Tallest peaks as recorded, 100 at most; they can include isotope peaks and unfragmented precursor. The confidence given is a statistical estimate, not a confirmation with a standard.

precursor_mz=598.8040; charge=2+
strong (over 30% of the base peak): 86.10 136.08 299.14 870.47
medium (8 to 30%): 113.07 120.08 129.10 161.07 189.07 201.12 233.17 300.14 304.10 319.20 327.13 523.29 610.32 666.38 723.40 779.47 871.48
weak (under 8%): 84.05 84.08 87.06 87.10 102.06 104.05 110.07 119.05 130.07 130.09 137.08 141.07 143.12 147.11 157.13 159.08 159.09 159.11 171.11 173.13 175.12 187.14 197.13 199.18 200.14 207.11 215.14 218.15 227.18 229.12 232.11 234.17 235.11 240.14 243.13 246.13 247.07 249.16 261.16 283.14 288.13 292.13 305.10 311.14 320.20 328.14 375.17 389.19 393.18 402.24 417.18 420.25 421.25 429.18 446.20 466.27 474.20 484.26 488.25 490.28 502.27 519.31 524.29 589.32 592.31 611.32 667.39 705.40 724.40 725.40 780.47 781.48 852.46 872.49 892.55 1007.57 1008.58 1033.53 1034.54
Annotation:
imm. K-NH3: 84.08
imm. L/I: 86.10
imm. L/I isotope: 87.10
imm. F: 120.08
y1-H2O: 129.10
y1-NH3: 130.09
imm. Y: 136.08
imm. Y isotope: 137.08
y1: 147.11
y2-H2O: 200.14
y2-NH3: 201.12
y2: 218.15
int(FL-CO): 233.17
int(FL-CO) isotope: 234.17
int(FL): 261.16
int(YF-CO): 283.14
int(SGF): 292.13
a2: 299.14
a2 isotope: 300.14
int(YF): 311.14
y3: 319.20
y3 isotope: 320.20
b2: 327.13
b2 isotope: 328.14
int(SGFT): 393.18
a3: 446.20
y4: 466.27
b3: 474.20
y5: 523.29
y5 isotope: 524.29
y6-H2O: 592.31
y6: 610.32
y6 isotope: 611.32
y7-H2O: 705.40
y7: 723.40
y7 isotope: 724.40
y7 2nd isotope: 725.40
y8-H2O: 852.46
y8: 870.47
y8 isotope: 871.48
y8 2nd isotope: 872.49
y9: 1033.53
y9 isotope: 1034.54
Possible sequences:
  YYFLSGFTAK | very strong
Elemental formula: C60H81N11O15 | Calculated monoisotopic mass: 1195.5914 Da | Precursor mass error: +1.7 ppm | Share of listed intensity explained: 71% | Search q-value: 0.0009

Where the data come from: Proteins were subjected to digestion with trypsin.